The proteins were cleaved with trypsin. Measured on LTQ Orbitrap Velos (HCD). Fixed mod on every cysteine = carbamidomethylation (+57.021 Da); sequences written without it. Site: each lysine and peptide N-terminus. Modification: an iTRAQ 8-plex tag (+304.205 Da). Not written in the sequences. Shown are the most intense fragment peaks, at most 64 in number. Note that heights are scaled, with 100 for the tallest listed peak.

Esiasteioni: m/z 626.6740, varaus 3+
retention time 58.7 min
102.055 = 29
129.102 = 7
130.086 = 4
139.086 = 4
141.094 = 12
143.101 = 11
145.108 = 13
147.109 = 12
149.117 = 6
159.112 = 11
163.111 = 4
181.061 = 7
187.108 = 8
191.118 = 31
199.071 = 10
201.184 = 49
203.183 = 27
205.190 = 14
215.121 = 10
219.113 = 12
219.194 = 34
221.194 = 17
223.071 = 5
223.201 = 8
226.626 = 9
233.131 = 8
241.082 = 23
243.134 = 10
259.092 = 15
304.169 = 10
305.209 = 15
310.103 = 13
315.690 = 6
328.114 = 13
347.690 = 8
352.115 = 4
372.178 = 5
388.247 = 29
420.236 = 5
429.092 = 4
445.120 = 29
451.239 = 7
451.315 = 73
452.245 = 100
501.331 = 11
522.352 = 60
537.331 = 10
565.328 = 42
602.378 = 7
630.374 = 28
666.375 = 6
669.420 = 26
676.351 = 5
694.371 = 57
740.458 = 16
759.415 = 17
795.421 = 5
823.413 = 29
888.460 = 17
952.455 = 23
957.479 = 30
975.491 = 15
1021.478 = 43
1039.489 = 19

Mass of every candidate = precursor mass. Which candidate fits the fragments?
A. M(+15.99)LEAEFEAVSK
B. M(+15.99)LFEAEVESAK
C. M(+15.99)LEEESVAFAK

Option C.

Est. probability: 99%
Peak identities:
mz,ion
102.055,imm E
159.112,int(SV-CO)
187.108,int(SV)
191.118,int(AF-CO)
219.113,int(AF)
241.082,int(EE-H2O)
243.134,int(LE)
259.092,int(EE)
305.209,intact tag
372.178,int(LEE)
451.315,y(1)
452.245,b(1)
501.331,b(2)-CH4SO
522.352,y(2)
537.331,a(2)
565.328,b(2)
630.374,b(3)-CH4SO
666.375,a(3)
669.420,y(3)
694.371,b(3)
740.458,y(4)
759.415,b(4)-CH4SO
795.421,a(4)
823.413,b(4)
888.460,b(5)-CH4SO
952.455,b(5)
975.491,b(6)-CH4SO
1021.478,b(6)-H2O
1039.489,b(6)